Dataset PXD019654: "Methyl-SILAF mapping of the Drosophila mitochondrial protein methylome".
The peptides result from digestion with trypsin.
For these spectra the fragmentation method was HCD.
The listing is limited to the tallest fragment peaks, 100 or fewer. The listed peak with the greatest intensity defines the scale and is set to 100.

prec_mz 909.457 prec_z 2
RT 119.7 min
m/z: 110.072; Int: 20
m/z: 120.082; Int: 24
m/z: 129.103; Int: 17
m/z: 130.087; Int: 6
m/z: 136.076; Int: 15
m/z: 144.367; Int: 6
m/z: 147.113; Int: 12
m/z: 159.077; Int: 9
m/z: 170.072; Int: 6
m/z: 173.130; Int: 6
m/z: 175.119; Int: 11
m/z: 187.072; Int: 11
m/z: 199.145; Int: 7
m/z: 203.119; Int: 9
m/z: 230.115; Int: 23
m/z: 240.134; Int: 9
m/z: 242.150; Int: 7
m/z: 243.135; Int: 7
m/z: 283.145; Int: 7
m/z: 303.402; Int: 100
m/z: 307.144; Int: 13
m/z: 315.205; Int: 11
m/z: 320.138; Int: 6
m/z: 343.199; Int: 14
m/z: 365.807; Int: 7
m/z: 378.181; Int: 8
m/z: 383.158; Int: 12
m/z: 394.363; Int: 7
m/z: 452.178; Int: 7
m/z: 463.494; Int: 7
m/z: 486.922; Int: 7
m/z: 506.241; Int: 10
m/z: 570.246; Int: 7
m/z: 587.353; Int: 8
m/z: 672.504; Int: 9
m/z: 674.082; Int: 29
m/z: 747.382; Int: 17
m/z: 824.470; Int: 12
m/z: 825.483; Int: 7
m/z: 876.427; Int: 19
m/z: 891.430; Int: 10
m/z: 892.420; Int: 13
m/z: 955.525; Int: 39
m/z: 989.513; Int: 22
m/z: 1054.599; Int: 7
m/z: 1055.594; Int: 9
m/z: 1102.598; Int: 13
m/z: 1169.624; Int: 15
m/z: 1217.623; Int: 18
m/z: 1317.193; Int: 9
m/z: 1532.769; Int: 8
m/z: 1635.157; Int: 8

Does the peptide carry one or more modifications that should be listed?
Yes, modified as follows: carbamidomethylation on C15.

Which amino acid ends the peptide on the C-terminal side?
K (lysine).

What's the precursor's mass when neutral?
Result 1816.899 Da; calc: (m/z − 1.00728) × 2.

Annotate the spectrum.
147.113: y1 +K
307.144: y2 +C(cam)
378.181: y3 +A
506.241: y4 +Q
747.382: y6 +LQ
876.427: y7 +E
989.513: y8 +L
1102.598: y9 +L
1217.623: y10 +D
1532.769: y13 +DSL
187.072: b2 +EG
129.103: y1-18
130.087: y1-17
383.158: b4-18
159.077: a2

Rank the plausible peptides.
EGVDSLDLLELQQAC(cam)K
ID confidence: 99%
Alternative assignments: -